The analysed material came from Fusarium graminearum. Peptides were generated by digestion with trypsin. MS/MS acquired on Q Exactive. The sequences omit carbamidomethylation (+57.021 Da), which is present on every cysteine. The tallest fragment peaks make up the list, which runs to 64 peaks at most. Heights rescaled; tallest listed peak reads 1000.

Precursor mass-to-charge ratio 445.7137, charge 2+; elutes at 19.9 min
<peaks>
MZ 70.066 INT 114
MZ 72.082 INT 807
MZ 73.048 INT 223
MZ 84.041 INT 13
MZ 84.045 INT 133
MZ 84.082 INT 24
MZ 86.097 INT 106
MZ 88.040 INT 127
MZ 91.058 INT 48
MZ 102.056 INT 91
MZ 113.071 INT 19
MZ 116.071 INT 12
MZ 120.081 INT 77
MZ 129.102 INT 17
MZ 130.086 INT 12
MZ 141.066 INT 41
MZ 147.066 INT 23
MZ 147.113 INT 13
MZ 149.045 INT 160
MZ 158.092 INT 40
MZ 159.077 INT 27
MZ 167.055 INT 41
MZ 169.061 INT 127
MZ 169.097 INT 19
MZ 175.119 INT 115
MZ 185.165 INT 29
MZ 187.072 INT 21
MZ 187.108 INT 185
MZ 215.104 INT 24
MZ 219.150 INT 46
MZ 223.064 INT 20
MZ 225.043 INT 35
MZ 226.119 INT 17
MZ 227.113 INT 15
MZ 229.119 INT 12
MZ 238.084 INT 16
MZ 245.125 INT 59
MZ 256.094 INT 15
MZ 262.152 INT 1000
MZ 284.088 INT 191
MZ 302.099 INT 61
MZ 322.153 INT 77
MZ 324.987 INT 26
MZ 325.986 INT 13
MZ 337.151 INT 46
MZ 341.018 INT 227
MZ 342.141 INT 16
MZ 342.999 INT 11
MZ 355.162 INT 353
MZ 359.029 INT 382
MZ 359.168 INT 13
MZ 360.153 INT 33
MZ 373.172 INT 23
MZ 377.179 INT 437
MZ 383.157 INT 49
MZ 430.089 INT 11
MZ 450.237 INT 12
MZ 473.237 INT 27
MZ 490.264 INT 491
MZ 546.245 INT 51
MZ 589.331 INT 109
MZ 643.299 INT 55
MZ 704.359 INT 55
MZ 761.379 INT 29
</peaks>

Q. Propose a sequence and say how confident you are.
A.
* EGDVLDSR: secure

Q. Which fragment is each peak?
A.
y1 175.119
y2 262.152
y3 377.179
y4 490.264
y5 589.331
y6 704.359
y7 761.379
b2 187.072
b3 302.099
y1-NH3 158.092
y2-NH3 245.125
y3-H2O 359.168
y3-NH3 360.153
y4-NH3 473.237
b2-H2O 169.061
b3-H2O 284.088
b4-H2O 383.157
a1 102.056
a2 159.077
int(DV-CO) 187.108
int(DV) 215.104
int(LD) 229.119
immonium V 72.082
immonium E-H2O 84.045
immonium L/I 86.097
immonium D 88.040

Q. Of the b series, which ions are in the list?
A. b2 and b3.